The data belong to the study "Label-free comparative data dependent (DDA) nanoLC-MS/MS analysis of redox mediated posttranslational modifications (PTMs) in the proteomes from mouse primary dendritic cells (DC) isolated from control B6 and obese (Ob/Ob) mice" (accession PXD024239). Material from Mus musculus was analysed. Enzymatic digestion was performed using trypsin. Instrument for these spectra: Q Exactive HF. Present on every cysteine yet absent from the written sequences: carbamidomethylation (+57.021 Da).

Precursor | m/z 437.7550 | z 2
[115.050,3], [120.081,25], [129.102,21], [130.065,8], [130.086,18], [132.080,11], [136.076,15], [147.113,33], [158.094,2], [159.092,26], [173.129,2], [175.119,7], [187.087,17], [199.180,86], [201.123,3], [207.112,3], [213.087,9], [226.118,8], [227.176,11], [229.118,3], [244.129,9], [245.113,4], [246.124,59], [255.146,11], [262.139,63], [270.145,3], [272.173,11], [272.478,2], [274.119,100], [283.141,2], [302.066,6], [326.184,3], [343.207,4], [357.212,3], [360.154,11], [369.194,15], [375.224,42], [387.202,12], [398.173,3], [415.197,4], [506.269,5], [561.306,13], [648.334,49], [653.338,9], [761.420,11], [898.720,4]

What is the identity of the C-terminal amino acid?
K, that is, lysine.

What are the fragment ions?
129.102,y1-H2O
130.086,y1-NH3
147.113,y1
159.092,W immonium
173.129,IS-CO internal
199.180,a2
201.123,IS internal
227.176,b2
229.118,LD internal
244.129,y2-H2O
245.113,y2-NH3
246.124,SW-CO internal
262.139,y2
274.119,SW internal
357.212,y3-H2O
369.194,ISW-H2O internal
375.224,y3
387.202,ISW internal
415.197,WLD internal
561.306,y4
648.334,y5
761.420,y6

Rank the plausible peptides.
{"IISWLDK": "99%"}

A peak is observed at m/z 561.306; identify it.
The peak at m/z 561.306 is the ion y4, which here means the last 4 residues (WLDK), charge 1+.

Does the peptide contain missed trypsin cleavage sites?
No site was missed.